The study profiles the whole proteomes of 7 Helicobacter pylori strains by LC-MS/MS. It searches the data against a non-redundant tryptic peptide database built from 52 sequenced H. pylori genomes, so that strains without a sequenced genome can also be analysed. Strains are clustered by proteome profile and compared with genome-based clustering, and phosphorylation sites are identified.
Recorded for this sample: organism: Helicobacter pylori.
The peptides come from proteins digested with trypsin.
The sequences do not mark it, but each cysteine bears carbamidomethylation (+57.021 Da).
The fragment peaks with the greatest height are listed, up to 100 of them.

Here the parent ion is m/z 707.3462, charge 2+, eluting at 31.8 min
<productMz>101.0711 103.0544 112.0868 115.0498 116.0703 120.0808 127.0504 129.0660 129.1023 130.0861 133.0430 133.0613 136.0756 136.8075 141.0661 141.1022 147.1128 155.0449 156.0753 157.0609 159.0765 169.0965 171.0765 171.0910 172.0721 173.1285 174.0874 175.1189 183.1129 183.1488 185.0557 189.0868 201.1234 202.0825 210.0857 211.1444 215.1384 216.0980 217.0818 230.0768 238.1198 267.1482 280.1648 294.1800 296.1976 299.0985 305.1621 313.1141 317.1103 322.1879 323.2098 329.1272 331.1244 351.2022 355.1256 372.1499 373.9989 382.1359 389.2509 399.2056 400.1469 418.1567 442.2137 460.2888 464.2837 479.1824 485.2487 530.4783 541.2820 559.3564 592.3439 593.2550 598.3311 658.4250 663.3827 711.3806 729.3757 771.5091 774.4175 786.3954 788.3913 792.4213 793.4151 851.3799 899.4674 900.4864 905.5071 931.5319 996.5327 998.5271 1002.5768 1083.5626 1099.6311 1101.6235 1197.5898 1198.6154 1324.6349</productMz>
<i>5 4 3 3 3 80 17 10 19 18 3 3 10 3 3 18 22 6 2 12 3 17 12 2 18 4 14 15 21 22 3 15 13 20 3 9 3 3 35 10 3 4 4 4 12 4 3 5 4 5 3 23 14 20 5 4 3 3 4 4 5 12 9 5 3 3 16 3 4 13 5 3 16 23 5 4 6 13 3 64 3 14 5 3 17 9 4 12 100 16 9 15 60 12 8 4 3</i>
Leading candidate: TDNSPIGMLYFR
Est. probability: 0.99
Elemental formula: C63H96N16O19S | Mass error: +1.4 ppm | Explained intensity: 38% | Backbone bonds with an ion: 9 of 11 | Protein match: Zinc protease PqqE (pqqE, O25656) | Position in protein: 163-174 | Organism: Helicobacter pylori | Measured neutral mass: 1412.678 Da | Residues whose order the peaks leave open: T1-D2, P5-I6
Fragment matches: 112.0868 (imm. R-NH3), 120.0808 (imm. F), 136.0756 (imm. Y), 175.1189 (y(1)), 189.0868 (a(2)), 217.0818 (b(2)), 299.0985 (int. DNS-H2O), 305.1621 (y(2)-NH3), 313.1141 (b(3)-H2O), 317.1103 (int. DNS), 322.1879 (y(2)), 331.1244 (b(3)), 399.2056 (int. PIGM), 400.1469 (b(4)-H2O), 418.1567 (b(4)), 485.2487 (y(3)), 598.3311 (y(4)), 729.3757 (y(5)), 786.3954 (y(6)), 996.5327 (y(8)), 1083.5626 (y(9))